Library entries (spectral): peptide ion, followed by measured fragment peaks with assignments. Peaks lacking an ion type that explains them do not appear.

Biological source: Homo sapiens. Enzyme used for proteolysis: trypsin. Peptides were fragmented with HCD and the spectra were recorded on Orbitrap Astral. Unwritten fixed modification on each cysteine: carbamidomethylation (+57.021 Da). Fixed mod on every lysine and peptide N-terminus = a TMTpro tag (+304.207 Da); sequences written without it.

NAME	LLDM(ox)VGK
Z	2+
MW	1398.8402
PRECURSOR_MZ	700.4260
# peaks
picco 646.410 int. 100 [b_3]
picco 418.297 int. 95 [b_1]
picco 305.215 int. 60 [whole tag]
picco 508.344 int. 59 [y_2]
picco 668.429 int. 55 [prec-CH4SO 2+]
picco 531.384 int. 36 [b_2]
picco 918.561 int. 31 [y_6-CH4SO]
picco 793.444 int. 27 [b_4]
picco 805.469 int. 23 [y_5-CH4SO]
picco 590.384 int. 21 [y_3-NH3]
picco 607.408 int. 20 [y_3]
picco 451.323 int. 20 [y_1]
picco 690.443 int. 19 [y_4-CH4SO]
Probability: 99%

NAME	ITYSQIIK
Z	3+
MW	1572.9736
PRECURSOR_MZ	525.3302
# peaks
picco 451.320 int. 100 [y_1]
picco 519.346 int. 64 [b_2]
picco 564.401 int. 60 [y_2]
picco 136.075 int. 56 [Y immonium]
picco 897.500 int. 37 [b_5]
picco 682.406 int. 31 [b_3]
picco 751.430 int. 25 [b_4-H2O]
picco 418.298 int. 19 [b_1]
picco 677.487 int. 18 [y_3]
picco 501.336 int. 16 [b_2-H2O]
picco 1010.578 int. 13 [b_6]
picco 879.486 int. 13 [b_5-H2O]
picco 654.412 int. 12 [a_3]
picco 769.436 int. 11 [b_4]
picco 869.506 int. 10 [a_5]
picco 305.215 int. 7 [whole tag]
Probability: 99%

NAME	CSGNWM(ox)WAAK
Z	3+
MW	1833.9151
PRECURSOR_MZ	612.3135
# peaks
picco 159.091 int. 100 [W immonium]
picco 451.323 int. 39 [y_1]
picco 723.340 int. 39 [b_4]
picco 522.357 int. 37 [y_2]
picco 593.392 int. 26 [y_3]
picco 909.418 int. 20 [b_5]
picco 305.215 int. 14 [whole tag]
picco 779.473 int. 11 [y_4]
picco 1056.452 int. 7 [b_6]
Probability: 99%

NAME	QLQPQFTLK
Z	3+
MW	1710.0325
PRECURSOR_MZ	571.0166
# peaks
picco 674.413 int. 100 [b_3]
picco 451.320 int. 83 [y_1]
picco 433.271 int. 82 [b_1]
picco 120.080 int. 63 [F immonium]
picco 564.402 int. 48 [y_2]
picco 305.214 int. 36 [whole tag]
picco 546.355 int. 24 [b_2]
picco 899.522 int. 24 [b_5]
Probability: 99%